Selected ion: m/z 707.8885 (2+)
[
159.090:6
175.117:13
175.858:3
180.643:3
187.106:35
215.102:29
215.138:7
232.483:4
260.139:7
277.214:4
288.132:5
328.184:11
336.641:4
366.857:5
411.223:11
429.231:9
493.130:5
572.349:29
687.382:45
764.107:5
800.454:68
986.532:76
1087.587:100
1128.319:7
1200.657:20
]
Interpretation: DVITWLDNGLIR
Assignment confidence: 99%
Could also be: none
Chemical formula: C64H103N17O19
Calculated mass: 1413.7616 Da
Precursor mass error: +0.6 ppm
Cleavages seen: 7 of 11
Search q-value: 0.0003
Order taken from the database: D1-V2, N8-I11
Explained peaks: 159.090 W immonium; 175.117 y1; 187.106 a2; 215.102 b2; 215.138 internal-IT; 260.139 internal-TW-CO; 288.132 internal-TW; 328.184 b3; 411.223 b4-H2O; 429.231 b4; 572.349 y5; 687.382 y6; 800.454 y7; 986.532 y8; 1087.587 y9; 1200.657 y10

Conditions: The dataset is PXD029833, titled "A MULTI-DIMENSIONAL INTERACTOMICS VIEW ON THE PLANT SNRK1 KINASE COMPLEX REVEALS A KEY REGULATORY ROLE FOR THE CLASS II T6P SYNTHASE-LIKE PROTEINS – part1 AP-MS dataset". The specimen is from Arabidopsis thaliana. Digestion enzyme: trypsin.